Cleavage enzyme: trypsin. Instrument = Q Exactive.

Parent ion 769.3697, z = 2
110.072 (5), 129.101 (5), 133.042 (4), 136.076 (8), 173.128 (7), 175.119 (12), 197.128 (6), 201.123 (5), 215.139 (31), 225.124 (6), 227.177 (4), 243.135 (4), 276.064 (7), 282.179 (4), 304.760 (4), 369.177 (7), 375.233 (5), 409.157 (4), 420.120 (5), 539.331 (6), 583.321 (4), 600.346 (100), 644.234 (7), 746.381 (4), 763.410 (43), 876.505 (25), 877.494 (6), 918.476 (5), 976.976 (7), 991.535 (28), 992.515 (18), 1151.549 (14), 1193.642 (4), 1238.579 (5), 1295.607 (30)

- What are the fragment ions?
  Imm-C(cam) (133.042); Imm-Y (136.076); int. SL-CO (173.128); y1 (175.119); int. SL (201.123); a2 (215.139); b2-H2O (225.124); b2 (243.135); int. C[Carbamidomethyl]D (276.064); b4-H2O (369.177); y3 (375.233); int. GSC[Carbamidomethyl]D (420.120); y5-NH3 (583.321); y5 (600.346); b6-H2O (644.234); y6-NH3 (746.381); y6 (763.410); y7 (876.505); y8 (991.535); y9 (1151.549); y10 (1238.579); y11 (1295.607)

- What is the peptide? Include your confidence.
    ELGSC[Carbamidomethyl]DLYPQSLR | high, 99%

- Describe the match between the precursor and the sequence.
  Theoretical m/z = 769.3694, thus error = +0.4 ppm.

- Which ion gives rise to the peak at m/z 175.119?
  At m/z 175.119 the ion is y1, which denotes the last residue (R), charge 1+.